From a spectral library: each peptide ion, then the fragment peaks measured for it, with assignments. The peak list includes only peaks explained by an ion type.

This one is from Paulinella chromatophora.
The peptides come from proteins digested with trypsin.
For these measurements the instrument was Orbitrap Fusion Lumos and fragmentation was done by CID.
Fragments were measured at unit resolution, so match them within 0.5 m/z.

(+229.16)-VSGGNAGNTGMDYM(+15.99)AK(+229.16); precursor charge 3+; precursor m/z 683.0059
329.3 127 b1
376.4 999 y1
379.3 238 y4^2+
447.3 954 y2
494.4 464 b9^2+
502.5 181 y6^2+
513.9 681 b10-H2O^2+
522.9 387 b10^2+
530.7 275 y7^2+
581.2 186 y8^2+
588.3 155 b11^2+
594.4 696 y3
595.3 201 y3 isotope
644.4 166 b5
645.9 310 b12^2+
666.8 157 y10^2+
715.3 311 b6
727.5 356 b13^2+
757.3 294 y4
792.1 435 b14-H2O^2+
800.9 811 b14^2+
827.3 199 b15-H2O^2+
836.5 447 b15^2+
872.4 514 y5
873.3 228 y5 isotope
886.4 230 b8
987.5 228 b9
1003.5 123 y6
1060.5 177 y7
1290.5 161 b12
Match probability: 99%

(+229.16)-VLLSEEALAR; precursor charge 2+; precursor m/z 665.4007
229.1 96 y2-NH3
301.3 245 a1
329.3 518 b1
342.1 87 y3-NH3
430.3 636 y4
442.3 417 b2
555.4 325 b3
559.3 251 y5
560.1 52 y5 isotope
642.4 118 b4
656.5 358 prec-H2O^2+
753.3 53 b5-H2O
771.3 326 b5
772.5 49 b5 isotope
775.3 366 y7
776.2 83 y7 isotope
872.5 66 a6
888.4 477 y8
900.5 527 b6
971.4 511 b7
1001.5 999 y9
1002.5 218 y9 isotope
1084.6 267 b8
1155.6 205 b9
Match probability: 99%